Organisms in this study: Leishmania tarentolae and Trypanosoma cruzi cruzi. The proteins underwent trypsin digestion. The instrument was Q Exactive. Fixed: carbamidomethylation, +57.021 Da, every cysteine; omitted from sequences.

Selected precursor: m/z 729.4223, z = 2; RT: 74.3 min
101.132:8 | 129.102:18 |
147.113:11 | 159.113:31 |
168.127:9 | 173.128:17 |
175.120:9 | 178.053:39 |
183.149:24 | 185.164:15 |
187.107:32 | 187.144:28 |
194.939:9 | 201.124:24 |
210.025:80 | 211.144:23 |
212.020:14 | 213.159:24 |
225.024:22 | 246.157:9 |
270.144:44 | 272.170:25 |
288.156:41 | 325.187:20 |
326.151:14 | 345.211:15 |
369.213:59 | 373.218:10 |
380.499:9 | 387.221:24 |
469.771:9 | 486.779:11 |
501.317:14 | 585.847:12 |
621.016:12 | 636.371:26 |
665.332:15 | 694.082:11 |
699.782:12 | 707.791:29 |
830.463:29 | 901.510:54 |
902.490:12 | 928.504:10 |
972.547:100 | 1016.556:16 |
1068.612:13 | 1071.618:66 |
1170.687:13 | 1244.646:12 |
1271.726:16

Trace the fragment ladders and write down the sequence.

A neutral mass of 1456.830 Da follows from the precursor at m/z 729.4223 with charge 2+.

The y ladder begins at 19.018 (water plus a proton) and is read from the C-terminus:
y1 175.120: +156.102 = R
y2 272.170: +97.050 = P
y3 373.218: +101.048 = T
y4 501.317: +128.099 = K
y ion 830.463: +329.146 = residues not identified by this step
y ion 901.510: +71.047 = A
y ion 972.547: +71.037 = A
y ion 1071.618: +99.071 = V
y ion 1170.687: +99.069 = V
y ion 1271.726: +101.039 = T
What remains between the final y ion and the whole peptide (MH+)? 186.11 = a gap that fits S + V (order open)

The b ladder begins at 1.007 (a proton) and is read from the N-terminus:
b2 187.107: +186.100 = a gap that fits S + V (order open)
b3 288.156: +101.049 = T
b4 387.221: +99.065 = V

Combined: {186.100}TVVAA{329.146}KTPR. These steps give only the mass of each gap.

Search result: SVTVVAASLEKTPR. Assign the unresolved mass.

186.100: SV, 186.100 by calculation
329.146: SLE, 329.159 by calculation
Total: 1456.825 Da calculated, 1456.830 Da from the precursor.

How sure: 99%
Fragment assignments: 159.113 = a2; 173.128 = int VT-CO; 175.120 = y1; 187.107 = b2; 201.124 = int VT; 270.144 = b3-H2O; 272.170 = y2; 288.156 = b3; 369.213 = b4-H2O; 373.218 = y3; 387.221 = b4; 486.779 = y9^2+; 501.317 = y4; 585.847 = y11^2+; 636.371 = y12^2+; 830.463 = y7; 901.510 = y8; 972.547 = y9; 1071.618 = y10; 1170.687 = y11; 1271.726 = y12